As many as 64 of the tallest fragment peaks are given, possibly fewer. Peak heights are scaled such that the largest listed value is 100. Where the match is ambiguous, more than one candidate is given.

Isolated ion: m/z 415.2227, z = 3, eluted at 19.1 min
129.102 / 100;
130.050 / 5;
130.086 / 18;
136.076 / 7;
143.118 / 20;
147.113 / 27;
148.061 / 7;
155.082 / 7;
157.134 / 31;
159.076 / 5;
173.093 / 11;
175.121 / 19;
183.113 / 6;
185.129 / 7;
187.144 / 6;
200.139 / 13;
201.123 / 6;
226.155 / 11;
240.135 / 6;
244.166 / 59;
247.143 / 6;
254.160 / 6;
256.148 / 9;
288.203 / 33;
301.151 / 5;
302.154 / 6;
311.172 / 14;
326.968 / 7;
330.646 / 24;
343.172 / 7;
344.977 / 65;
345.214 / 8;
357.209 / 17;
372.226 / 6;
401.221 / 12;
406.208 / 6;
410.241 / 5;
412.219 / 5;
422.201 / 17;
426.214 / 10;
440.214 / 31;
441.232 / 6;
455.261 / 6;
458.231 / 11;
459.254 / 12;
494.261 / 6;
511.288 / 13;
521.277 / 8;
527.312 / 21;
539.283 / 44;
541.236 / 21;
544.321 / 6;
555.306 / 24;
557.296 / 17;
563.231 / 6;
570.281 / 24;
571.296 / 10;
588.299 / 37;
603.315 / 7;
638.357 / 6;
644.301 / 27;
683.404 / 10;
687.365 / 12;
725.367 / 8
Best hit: EAKEVVENTPK
ID confidence: 99%
Alternative assignments: none close
Elemental formula: C53H90N14O20; Monoisotopic mass: 1242.6456 Da; Cleavages seen: 7 of 10; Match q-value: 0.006; Neutral mass: 1242.646 Da
Peaks accounted for:
- y1, 147.113
- y2, 244.166
- y3, 345.214
- y4, 459.254
- y5, 588.299
- y6, 687.365
- b4, 458.231
- b5, 557.296
- y1-H2O, 129.102
- y1-NH3, 130.086
- y2-H2O, 226.155
- y5-H2O, 570.281
- b3-H2O, 311.172
- b4-H2O, 440.214
- b5-H2O, 539.283
- b6-H2O, 638.357
- a2, 173.093

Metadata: Conditions of this sample: organism: Undaria pinnatifida; medium: Provasoli enriched seawater; extract: acid-extracted histones, in-gel trypsin digest; method: Orbitrap Astral, data-dependent acquisition. Cleaved with trypsin. Fragmented using HCD.